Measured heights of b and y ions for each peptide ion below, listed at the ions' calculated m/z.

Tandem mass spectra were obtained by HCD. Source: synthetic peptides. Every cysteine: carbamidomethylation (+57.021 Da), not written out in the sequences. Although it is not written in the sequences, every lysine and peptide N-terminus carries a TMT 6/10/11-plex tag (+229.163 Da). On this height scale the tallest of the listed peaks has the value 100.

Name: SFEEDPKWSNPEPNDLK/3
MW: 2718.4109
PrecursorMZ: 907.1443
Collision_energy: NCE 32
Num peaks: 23
317.202 7 b1
376.276 19 y1
408.245 7 y5²⁺
464.271 3 b2
489.360 38 y2
521.293 3 y7²⁺
593.313 5 b3
604.387 7 y3
646.350 13 b7²⁺
718.430 2 y4
722.356 8 b4
739.390 12 b8²⁺
782.906 11 b9²⁺
815.482 44 y5
837.383 100 b5
839.927 36 b10²⁺
888.454 4 b11²⁺
942.025 87 y12²⁺
952.975 26 b12²⁺
1041.578 22 y7
1116.036 10 b15²⁺
1155.621 3 y8
1242.653 4 y9

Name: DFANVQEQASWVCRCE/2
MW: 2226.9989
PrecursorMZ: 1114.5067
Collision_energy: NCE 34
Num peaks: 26
308.091 13 y2
345.197 100 b1
464.192 9 y3
492.266 42 b2
563.303 38 b3
624.223 18 y4
677.346 83 b4
723.291 14 y5
776.414 40 b5
904.473 29 b6
909.371 15 y6
960.965 10 b14²⁺
996.403 19 y7
1033.515 19 b7
1040.980 6 b15²⁺
1067.440 18 y8
1161.574 14 b8
1195.498 25 y9
1232.611 12 b9
1319.643 11 b10
1324.541 15 y10
1452.599 23 y11
1551.668 10 y12
1665.711 10 y13
1736.748 9 y14
1883.816 12 y15

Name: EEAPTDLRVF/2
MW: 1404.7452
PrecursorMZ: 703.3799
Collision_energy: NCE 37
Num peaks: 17
166.086 2 y1
265.155 4 y2
359.213 13 b1
421.256 3 y3
488.255 29 b2
534.340 100 y4
559.292 35 b3
571.306 18 b8²⁺
620.840 2 b9²⁺
649.367 2 y5
656.345 2 b4
757.393 5 b5
847.467 8 y7
872.420 62 b6
918.504 10 y8
985.504 4 b7
1047.547 5 y9

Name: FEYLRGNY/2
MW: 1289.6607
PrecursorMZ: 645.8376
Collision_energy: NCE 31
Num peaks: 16
182.081 24 y1
296.124 8 y2
353.146 4 y3
377.239 26 b1
469.768 68 b5²⁺
498.279 15 b6²⁺
506.281 67 b2
509.247 12 y4
555.301 67 b7²⁺
622.331 18 y5
669.345 100 b3
782.429 69 b4
785.394 46 y6
914.437 50 y7
995.551 10 b6
1109.594 4 b7

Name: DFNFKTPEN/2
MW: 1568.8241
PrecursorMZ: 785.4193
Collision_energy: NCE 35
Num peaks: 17
133.061 3 y1
262.103 4 y2
345.197 100 b1
359.156 35 y3
460.204 8 y4
492.266 23 b2
555.821 69 b5²⁺
606.345 83 b6²⁺
654.871 3 b7²⁺
719.393 47 b8²⁺
753.377 22 b4
817.462 9 y5
964.530 7 y6
1078.573 4 y7
1110.635 8 b5
1211.682 5 b6
1225.641 5 y8

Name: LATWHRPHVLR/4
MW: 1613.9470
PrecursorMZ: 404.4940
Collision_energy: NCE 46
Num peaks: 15
175.119 95 y1
262.669 5 y4²⁺
288.203 22 y2
305.519 1 y7³⁺
311.195 3 y5²⁺
343.254 100 b1
387.271 17 y3
389.246 4 y6²⁺
414.291 66 b2
457.775 8 y7²⁺
515.339 16 b3
524.330 9 y4
601.339 1 y9²⁺
621.383 47 y5
701.418 3 b4